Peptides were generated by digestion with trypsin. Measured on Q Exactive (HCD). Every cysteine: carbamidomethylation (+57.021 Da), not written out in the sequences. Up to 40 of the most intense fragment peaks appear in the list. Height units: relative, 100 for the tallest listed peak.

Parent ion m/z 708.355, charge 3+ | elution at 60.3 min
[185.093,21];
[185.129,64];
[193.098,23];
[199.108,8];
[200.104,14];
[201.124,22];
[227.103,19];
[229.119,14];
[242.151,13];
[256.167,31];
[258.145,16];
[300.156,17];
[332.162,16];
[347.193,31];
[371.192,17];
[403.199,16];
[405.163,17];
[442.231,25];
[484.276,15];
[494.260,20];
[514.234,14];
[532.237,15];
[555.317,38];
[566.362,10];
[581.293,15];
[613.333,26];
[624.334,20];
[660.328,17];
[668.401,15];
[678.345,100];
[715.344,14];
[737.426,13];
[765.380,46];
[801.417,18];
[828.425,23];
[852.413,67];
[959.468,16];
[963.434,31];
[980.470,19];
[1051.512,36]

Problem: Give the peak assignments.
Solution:
347.193 y(3) +AEK
494.260 y(4) +F
581.293 y(5) +S
678.345 y(6) +P
765.380 y(7) +S
852.413 y(8) +S
980.470 y(9) +Q
1051.512 y(10) +A
185.129 b(2) +IA
256.167 b(3) +A
484.276 b(5) +VE
555.317 b(6) +A
668.401 b(7) +L
828.425 b(8) +C
959.468 b(9) +M
258.145 y(2)-18
660.328 y(6)-18
963.434 y(9)-17
185.093 internal-SP
200.104 internal-AQ
201.124 internal-VE-28
229.119 internal-VE
242.151 internal-AAV
300.156 internal-AVE
332.162 internal-PSF
371.192 internal-AAVE
403.199 internal-PSFA
405.163 internal-LCM
532.237 internal-PSFAE

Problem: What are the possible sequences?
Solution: IAAVEALCMLAQSSPSFAEK [0.99]

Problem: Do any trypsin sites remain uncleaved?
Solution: Missed cleavages: none.